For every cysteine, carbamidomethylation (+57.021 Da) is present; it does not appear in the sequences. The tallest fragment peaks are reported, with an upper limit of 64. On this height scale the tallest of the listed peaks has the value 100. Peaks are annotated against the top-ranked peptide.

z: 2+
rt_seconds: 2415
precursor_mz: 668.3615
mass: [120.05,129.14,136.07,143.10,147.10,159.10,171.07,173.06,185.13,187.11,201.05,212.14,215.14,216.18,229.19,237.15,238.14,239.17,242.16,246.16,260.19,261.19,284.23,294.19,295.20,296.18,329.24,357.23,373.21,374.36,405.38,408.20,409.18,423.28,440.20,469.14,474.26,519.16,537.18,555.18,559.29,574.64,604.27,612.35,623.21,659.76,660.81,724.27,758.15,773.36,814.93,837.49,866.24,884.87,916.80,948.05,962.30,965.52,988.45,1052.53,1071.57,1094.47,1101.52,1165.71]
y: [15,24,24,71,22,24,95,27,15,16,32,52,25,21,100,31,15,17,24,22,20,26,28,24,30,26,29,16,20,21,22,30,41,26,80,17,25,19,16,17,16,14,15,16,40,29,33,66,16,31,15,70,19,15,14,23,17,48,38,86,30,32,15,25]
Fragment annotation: y1-H2O 129.14; a2 143.10; y1 147.10; b2 171.07; b3 284.23; y2 294.19; y3 423.28; b6 612.35; y5 623.21; y6 724.27; y7 837.49; y8 965.52; y9 1052.53; y10 1165.71
Suggested sequence: VALSQLTSLEM[Oxidation]K (very high)
Chemical formula: C57H102N14O20S; Precursor mass error: -2.3 ppm; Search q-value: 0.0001; Precursor neutral mass: 1334.708 Da; Order taken from the database: V1-A2, S8-L9

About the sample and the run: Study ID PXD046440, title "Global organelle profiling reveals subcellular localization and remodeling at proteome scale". The study covers Homo sapiens and Human coronavirus OC43. The study maps the subcellular location of human proteins by immuno-capture of organelles and subcellular structures from HEK293 cells carrying CRISPR-introduced endogenous tags, followed by mass spectrometry. It also profiles how protein localization changes after infection with coronavirus OC43. A centrifugation-based nuclear/organelle/cytosol fractionation complements the immunoprecipitations. Sample conditions: strain: HEK293; material: cells. Digest: trypsin. Acquisition details: instrument Orbitrap Fusion Lumos, fragmentation HCD. Fragment tolerance: 0.5 m/z.